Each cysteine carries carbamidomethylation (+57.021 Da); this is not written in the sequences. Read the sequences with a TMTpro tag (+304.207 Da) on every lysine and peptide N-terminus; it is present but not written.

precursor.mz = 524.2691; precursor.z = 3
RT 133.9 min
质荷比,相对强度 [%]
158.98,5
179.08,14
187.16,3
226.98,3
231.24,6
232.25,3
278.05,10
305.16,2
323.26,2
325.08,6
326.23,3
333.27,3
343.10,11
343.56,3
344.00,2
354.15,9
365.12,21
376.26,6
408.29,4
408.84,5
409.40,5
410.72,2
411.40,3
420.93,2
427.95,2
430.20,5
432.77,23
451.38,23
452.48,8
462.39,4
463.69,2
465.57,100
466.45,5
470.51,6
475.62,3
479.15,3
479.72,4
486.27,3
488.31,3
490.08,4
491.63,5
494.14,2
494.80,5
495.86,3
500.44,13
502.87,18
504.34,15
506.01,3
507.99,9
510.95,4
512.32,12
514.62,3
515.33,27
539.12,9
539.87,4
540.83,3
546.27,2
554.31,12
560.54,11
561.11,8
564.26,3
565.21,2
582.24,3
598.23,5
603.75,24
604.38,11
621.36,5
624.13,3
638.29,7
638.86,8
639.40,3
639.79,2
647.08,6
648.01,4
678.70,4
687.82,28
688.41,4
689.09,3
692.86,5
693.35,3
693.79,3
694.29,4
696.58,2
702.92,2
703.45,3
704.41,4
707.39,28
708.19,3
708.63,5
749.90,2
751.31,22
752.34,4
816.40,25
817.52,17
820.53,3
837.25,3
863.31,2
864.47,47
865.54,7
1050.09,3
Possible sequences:
1) FSPDLWGVSVC - 99%
Modified residues: only the fixed ones; Matched intensity: 31%; Species: Mus musculus; Cleavage: one end was not made by the enzyme; Residues the ladder does not order: F1-S2, P3-D4, W6-G7
Ions assigned: 179.08 [y1], 278.05 [y2], 365.12 [y3], 707.39 [y6], 539.12 [b2], 751.31 [b4], 864.47 [b5], 432.77 [b5^2], 554.31 [b7^2], 603.75 [b8^2], 687.82 [b10-18^2], 158.98 [imm(W)], 708.19 [y6+i], 752.34 [b4+i], 865.54 [b5+i]

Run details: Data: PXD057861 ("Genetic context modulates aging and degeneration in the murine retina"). Species of origin: Mus musculus. Conditions of this sample: material: retina; mixed conditions: nine mouse strains at 4, 12 and 18 months, both sexes, plus pooled carrier channel. The protease here was trypsin. Note that the data were acquired on Orbitrap Eclipse with CID fragmentation. Low-resolution MS/MS; allow 0.5 m/z on fragment masses.